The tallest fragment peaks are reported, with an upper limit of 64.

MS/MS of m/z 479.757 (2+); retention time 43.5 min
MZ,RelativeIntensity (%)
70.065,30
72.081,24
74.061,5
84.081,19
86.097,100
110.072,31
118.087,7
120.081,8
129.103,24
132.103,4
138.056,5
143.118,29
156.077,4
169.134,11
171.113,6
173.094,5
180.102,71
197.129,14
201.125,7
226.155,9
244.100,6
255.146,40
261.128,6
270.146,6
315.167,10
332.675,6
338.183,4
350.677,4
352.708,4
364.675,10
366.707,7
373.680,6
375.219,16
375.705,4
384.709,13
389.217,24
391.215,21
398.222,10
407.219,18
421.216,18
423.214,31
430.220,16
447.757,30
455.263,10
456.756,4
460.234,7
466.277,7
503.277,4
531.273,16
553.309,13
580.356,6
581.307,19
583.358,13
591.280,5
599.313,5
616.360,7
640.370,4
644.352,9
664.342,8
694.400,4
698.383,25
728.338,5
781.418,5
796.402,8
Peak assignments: 118.087 is y1 +V, 255.146 is y2 +H, 455.263 is y4 +SL, 583.358 is y5 +K, 698.383 is y6 +D, 423.214 is y7^2 +M(+15.99), 261.128 is b2 +LM(+15.99), 591.280 is b5 +DKS, 421.216 is b7^2 +LH, 781.418 is y7-CH4SO, 391.215 is y7-CH4SO^2, 197.129 is b2-CH4SO, 640.370 is b6-CH4SO, 447.757 is prec-CH4SO^2, 338.183 is int SLH, 466.277 is int KSLH, 72.081 is imm. V, 84.081 is imm. K-NH3, 86.097 is imm. L/I, 110.072 is imm. H
Assignment: LM(+15.99)DKSLHV (prob. 0.99)
PTMs: oxidation on M2 | Chemical formula: C41H71N11O13S | Calculated mass: 957.4954 Da | Bonds covered: 7 of 7 | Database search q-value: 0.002 | Source protein: Melanoma antigen recognized by T-cells 1 (MLANA, Q16655) | Neutral mass: 957.499 Da | Stretches of unproven order: none

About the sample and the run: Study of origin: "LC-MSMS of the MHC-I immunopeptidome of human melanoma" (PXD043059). Sampled organism(s): Homo sapiens. Experimental condition: extract: MHC class I immunoprecipitated peptides. No digest: the peptides were measured without adding a protease. Note that the instrument was orbitrap.